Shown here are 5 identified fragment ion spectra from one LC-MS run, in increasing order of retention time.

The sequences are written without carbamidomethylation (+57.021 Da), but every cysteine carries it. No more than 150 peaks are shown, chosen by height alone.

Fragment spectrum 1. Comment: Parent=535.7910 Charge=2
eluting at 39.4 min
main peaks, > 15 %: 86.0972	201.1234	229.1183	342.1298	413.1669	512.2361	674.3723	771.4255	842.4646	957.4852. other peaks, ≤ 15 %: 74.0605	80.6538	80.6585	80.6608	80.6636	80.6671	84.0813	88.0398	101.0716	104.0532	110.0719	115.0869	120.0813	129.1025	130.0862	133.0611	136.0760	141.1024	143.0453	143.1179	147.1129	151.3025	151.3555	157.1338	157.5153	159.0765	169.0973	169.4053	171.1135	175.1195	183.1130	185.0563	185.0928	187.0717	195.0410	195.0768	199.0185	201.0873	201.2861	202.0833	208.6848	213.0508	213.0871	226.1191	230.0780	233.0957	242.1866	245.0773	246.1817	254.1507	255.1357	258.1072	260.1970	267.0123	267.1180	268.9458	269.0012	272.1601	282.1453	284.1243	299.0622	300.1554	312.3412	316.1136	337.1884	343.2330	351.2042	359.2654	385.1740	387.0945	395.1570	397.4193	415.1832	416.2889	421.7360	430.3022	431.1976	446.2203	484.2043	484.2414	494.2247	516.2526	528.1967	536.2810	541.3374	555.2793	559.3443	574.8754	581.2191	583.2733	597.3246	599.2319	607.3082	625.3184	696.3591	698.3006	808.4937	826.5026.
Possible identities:
- LDAPDEAVIK | 99%
Assigned peaks:
imm K-NH3 84.0813
imm L/I 86.0972
imm D 88.0398
y1-H2O 129.1025
y1-NH3 130.0862
internal AP-CO 141.1024
internal AV-CO 143.1179
y1 147.1129
internal DA-CO 159.0765
internal AP 169.0973
internal AV 171.1135
internal PD-CO 185.0928
internal DA 187.0717
internal EA 201.0873
a2 201.1234
internal PD 213.0871
b2 229.1183
y2-H2O 242.1866
internal DE 245.0773
y2 260.1970
a3 272.1601
b3-H2O 282.1453
internal DAP 284.1243
b3 300.1554
internal DEA 316.1136
internal PDE 342.1298
y3 359.2654
internal APDE 413.1669
internal DEAV 415.1832
y8++ 421.7360
y4 430.3022
a5 484.2414
b5-H2O 494.2247
b5 512.2361
y5-H2O 541.3374
y5 559.3443
internal PDEAVI 625.3184
y6 674.3723
y7 771.4255
y8 842.4646
y9 957.4852

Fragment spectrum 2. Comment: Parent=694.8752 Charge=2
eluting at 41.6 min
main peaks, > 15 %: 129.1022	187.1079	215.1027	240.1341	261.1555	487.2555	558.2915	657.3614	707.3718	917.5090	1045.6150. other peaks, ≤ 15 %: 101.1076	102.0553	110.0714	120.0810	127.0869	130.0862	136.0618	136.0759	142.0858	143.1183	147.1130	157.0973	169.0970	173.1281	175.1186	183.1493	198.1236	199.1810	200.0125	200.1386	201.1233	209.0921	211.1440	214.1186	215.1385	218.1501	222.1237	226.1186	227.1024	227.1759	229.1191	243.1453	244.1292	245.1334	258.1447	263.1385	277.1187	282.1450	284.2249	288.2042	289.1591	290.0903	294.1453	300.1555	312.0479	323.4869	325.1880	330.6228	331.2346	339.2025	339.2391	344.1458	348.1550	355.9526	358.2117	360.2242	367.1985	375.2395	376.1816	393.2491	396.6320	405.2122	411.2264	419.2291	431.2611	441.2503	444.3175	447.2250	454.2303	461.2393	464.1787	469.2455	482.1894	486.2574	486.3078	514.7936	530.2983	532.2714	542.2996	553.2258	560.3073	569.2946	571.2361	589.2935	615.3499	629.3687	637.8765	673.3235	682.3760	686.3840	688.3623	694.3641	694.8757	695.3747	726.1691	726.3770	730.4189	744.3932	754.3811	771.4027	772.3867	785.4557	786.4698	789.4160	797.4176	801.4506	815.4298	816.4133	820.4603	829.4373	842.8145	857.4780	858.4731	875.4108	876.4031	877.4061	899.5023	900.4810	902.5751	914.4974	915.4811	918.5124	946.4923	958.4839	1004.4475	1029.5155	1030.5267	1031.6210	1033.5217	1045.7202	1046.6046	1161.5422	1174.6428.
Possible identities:
- DVEKPIFEAVNK | 99%
Assigned peaks:
imm K 101.1076
imm E 102.0553
imm F 120.0810
y1-H2O 129.1022
y1-NH3 130.0862
y1 147.1130
internal PI-CO 183.1493
a2 187.1079
internal VE-CO 201.1233
internal PI 211.1440
internal VN 214.1186
b2 215.1027
internal VE 229.1191
internal EK-H2O 240.1341
y2-H2O 243.1453
y2-NH3 244.1292
y2-NH3 iso1 245.1334
internal EK 258.1447
y2 261.1555
internal FE 277.1187
internal EAV-H2O 282.1450
internal EAV 300.1555
internal KPI 339.2391
b3 344.1458
internal FEA 348.1550
internal PIF 358.2117
y3 360.2242
y4 431.2611
internal FEAV 447.2250
b4-H2O 454.2303
internal IFEA 461.2393
internal KPIF 486.3078
internal PIFE 487.2555
y9-NH3++ 514.7936
y5-H2O 542.2996
internal PIFEA 558.2915
y5 560.3073
b5 569.2946
internal PIFEAV 657.3614
b6 682.3760
precursor++ 694.8757
y6 707.3718
a7 801.4506
y7 820.4603
b7 829.4373
y8-H2O 899.5023
y8-NH3 900.4810
y8 917.5090
y8 iso1 918.5124
b8 958.4839
b9 1029.5155
b9 iso1 1030.5267
y9 1045.6150
y10 1174.6428

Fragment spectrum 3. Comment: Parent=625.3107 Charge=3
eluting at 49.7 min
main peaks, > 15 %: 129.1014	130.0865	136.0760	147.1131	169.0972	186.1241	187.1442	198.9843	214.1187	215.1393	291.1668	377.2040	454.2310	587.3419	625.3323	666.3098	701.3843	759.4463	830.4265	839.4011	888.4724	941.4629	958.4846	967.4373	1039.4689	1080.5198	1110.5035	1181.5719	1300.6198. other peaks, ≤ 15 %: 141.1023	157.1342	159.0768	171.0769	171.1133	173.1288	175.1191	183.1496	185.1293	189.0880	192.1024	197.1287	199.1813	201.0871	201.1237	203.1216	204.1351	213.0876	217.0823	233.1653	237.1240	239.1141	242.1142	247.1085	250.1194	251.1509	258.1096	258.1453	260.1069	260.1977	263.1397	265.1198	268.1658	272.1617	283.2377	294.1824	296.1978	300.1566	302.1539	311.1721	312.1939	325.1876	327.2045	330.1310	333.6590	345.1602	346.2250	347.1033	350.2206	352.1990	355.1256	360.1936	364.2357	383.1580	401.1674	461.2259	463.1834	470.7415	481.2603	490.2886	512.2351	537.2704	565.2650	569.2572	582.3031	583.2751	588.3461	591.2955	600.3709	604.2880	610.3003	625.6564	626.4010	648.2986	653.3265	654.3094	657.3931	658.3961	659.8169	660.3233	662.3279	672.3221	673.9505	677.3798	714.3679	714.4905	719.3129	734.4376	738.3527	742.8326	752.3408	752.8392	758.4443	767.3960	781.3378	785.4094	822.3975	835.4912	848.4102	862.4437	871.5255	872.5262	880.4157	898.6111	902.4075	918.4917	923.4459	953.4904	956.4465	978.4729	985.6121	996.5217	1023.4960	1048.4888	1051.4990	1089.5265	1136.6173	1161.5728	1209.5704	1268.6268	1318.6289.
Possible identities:
- ITVAEEAAMQENPITEK | 99%
Assigned peaks:
y1-H2O 129.1014
y1-NH3 130.0865
y1 147.1131
a2 187.1442
b2-H2O 197.1287
b2 215.1393
y2-H2O 258.1453
internal TVA 272.1617
internal PIT-H2O 294.1824
b3-H2O 296.1978
internal VAE 300.1566
internal PIT 312.1939
internal NPI 325.1876
internal AEE 330.1310
y3 377.2040
internal AEEA 401.1674
y8-H2O++ 470.7415
y4 490.2886
y5 587.3419
y5 iso1 588.3461
y6 701.3843
b7 714.3679
b8-H2O 767.3960
b8 785.4094
y7 830.4265
y8-NH3 941.4629
y8 958.4846
y9 1089.5265
Probably mixed in: NVMVIHTLSVDPDYSGK, charge 3, m/z 625.65; its peaks: y2 204.1351, b2 214.1187, y3 291.1668, b3 345.1602, y4 454.2310, y5 569.2572, y6 666.3098, y7 781.3378, y9 967.4373, y10 1080.5198, y11 1181.5719, y12 1318.6289

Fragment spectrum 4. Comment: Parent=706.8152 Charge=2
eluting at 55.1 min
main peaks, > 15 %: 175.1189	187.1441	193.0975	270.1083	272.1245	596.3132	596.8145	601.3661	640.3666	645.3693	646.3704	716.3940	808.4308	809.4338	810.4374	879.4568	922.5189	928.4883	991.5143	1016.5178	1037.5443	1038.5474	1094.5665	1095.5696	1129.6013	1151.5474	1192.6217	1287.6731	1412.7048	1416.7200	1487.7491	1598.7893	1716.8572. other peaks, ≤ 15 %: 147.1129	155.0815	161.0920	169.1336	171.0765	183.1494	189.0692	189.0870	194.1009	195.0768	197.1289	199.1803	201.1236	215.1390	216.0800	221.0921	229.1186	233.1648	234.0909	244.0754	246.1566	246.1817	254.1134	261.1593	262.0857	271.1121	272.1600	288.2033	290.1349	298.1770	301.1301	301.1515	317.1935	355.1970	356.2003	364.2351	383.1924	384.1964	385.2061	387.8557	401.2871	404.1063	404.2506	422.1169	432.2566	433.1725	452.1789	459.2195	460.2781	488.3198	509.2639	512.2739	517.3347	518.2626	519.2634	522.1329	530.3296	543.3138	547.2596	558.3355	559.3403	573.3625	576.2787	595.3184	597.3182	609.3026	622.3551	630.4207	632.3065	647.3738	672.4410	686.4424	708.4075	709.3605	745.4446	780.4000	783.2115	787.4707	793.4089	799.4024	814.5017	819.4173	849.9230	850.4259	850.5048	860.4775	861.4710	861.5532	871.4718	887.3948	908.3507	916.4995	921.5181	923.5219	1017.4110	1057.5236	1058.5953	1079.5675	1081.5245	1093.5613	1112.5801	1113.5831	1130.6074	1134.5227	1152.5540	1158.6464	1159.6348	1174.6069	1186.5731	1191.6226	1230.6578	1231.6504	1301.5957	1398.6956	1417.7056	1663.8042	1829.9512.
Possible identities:
- CTCMDDIISAVK | 90%
Assigned peaks:
y1 147.1129
a2 234.0909
b2-H2O 244.0754
y2 246.1817
b2 262.0857
b3-H2O 404.1063
y4 404.2506
b3 422.1169
y5 517.3347
y10++ 576.2787
y6 630.4207
y7 745.4446
b6 783.2115
y8 860.4775
y9 991.5143
y10-NH3 1134.5227
y10 1151.5474
y10 iso1 1152.5540
Probably mixed in: GYPGDLYSQLAAR, charge 2, m/z 705.86; its peaks: y1 175.1189, b2 221.0921, y2 246.1566, y3 317.1935, y5 558.3355, y6 645.3693, y7 808.4308, y8 921.5181, y10 1093.5613

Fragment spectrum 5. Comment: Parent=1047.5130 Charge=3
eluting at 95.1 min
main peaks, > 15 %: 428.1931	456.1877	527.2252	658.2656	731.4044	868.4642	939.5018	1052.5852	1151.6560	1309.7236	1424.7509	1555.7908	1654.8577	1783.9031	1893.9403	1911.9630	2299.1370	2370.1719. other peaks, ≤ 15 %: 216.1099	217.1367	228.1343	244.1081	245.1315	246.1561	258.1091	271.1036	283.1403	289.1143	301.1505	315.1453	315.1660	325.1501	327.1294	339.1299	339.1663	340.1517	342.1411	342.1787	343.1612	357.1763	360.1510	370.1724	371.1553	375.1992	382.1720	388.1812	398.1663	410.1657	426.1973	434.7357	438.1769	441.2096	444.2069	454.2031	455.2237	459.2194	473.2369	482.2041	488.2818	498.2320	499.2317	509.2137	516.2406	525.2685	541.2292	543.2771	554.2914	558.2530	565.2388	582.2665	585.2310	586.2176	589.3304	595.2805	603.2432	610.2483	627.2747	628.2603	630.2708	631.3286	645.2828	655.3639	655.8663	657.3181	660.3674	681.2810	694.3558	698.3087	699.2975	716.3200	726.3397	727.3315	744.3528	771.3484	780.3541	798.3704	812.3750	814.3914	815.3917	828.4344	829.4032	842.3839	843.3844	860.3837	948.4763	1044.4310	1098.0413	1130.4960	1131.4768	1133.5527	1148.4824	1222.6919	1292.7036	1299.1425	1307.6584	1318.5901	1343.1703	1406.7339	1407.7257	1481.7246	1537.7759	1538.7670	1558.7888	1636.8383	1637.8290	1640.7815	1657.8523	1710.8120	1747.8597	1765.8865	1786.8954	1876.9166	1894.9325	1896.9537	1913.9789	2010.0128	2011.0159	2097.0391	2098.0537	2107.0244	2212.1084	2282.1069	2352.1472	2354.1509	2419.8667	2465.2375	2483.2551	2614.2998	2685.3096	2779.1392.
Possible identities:
- [Gln->pyro-Glu]-QTGWAMLASNSVQEVMDSAVIAHAATLEAR | 99%
Assigned peaks:
internal ML-CO 217.1367
internal VQ 228.1343
internal GW 244.1081
internal ML 245.1315
y2 246.1561
internal QE 258.1091
internal SNS-H2O 271.1036
internal NSV-H2O 283.1403
internal SNS 289.1143
internal NSV 301.1505
internal GWA 315.1453
internal SVQ 315.1660
internal VQE-H2O 339.1663
internal VQE 357.1763
internal ASNS 360.1510
y3 375.1992
internal SNSV 388.1812
a4 428.1931
y8++ 434.7357
b4-H2O 438.1769
internal SVQE 444.2069
b4 456.1877
y4 488.2818
a5 499.2317
b5-H2O 509.2137
b5 527.2252
y5 589.3304
a6 630.2708
y13++ 655.3639
b6 658.2656
y6 660.3674
y7 731.4044
b7 771.3484
a8 814.3914
b8 842.3839
b8 iso1 843.3844
y8 868.4642
y9 939.5018
y10 1052.5852
y21-NH3++ 1098.0413
b11 1130.4960
y11 1151.6560
y12 1222.6919
y13-NH3 1292.7036
y25-NH3++ 1299.1425
y25++ 1307.6584
y13 1309.7236
y26++ 1343.1703
y14-H2O 1406.7339
y14-NH3 1407.7257
y14 1424.7509
y15-H2O 1537.7759
y15-NH3 1538.7670
y15 1555.7908
y16-H2O 1636.8383
y16-NH3 1637.8290
y16 1654.8577
y17-H2O 1765.8865
y17 1783.9031
y18-H2O 1893.9403
y18-H2O iso1 1894.9325
y18 1911.9630
y19 2011.0159
y20 2098.0537
y21 2212.1084
y22-NH3 2282.1069
y22 2299.1370
y23-H2O 2352.1472
y23 2370.1719
y24-H2O 2465.2375
y24 2483.2551
y25 2614.2998

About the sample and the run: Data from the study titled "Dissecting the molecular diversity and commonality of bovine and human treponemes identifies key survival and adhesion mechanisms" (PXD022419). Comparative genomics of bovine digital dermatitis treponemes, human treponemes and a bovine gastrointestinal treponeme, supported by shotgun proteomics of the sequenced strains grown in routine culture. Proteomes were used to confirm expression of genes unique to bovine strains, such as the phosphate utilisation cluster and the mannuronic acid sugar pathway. Conditions of this sample: organism: Treponema phagedenis; material: cell pellet. Digestion of the proteins employed trypsin. Instrument of acquisition: Q Exactive.